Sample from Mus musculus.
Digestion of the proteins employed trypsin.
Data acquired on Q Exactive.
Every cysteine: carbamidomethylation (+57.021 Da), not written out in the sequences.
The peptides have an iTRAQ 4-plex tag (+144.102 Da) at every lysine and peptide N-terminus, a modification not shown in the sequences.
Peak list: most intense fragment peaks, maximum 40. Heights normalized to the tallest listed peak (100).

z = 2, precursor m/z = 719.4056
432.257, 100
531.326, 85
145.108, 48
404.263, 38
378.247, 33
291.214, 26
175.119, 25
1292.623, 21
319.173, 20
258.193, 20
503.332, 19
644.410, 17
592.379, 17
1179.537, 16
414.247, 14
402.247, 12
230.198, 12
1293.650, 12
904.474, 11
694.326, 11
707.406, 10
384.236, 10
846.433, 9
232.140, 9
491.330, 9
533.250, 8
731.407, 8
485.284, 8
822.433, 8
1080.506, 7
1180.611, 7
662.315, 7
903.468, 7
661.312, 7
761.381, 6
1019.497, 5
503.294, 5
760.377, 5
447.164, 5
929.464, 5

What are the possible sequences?
IGSTIDDTISK (prob. 99%)

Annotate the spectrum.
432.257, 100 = ?
531.326, 85 = ?
145.108, 48 = whole tag
404.263, 38 = ?
378.247, 33 = y2
291.214, 26 = y1
175.119, 25 = ?
1292.623, 21 = ?
319.173, 20 = ?
258.193, 20 = b1
503.332, 19 = ?
644.410, 17 = ?
592.379, 17 = y4
1179.537, 16 = ?
414.247, 14 = ?
402.247, 12 = b3
230.198, 12 = a1
1293.650, 12 = ?
904.474, 11 = ?
694.326, 11 = ?
707.406, 10 = y5
384.236, 10 = b3-H2O
846.433, 9 = b7
232.140, 9 = ?
491.330, 9 = y3
533.250, 8 = ?
731.407, 8 = b6
485.284, 8 = b4-H2O
822.433, 8 = y6
1080.506, 7 = ?
1180.611, 7 = y10
662.315, 7 = ?
903.468, 7 = ?
661.312, 7 = ?
761.381, 6 = ?
1019.497, 5 = ?
503.294, 5 = b4
760.377, 5 = ?
447.164, 5 = ?
929.464, 5 = b8-H2O

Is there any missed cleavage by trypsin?
None.

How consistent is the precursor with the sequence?
Theoretical m/z 719.4056; mass error 0.0 ppm.

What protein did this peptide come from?
Clathrin interactor 1 (Clint1, Q99KN9), residues 216 to 226.

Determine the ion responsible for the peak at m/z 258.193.
Identity of m/z 258.193: b1 - the first residue (I), charge 1+.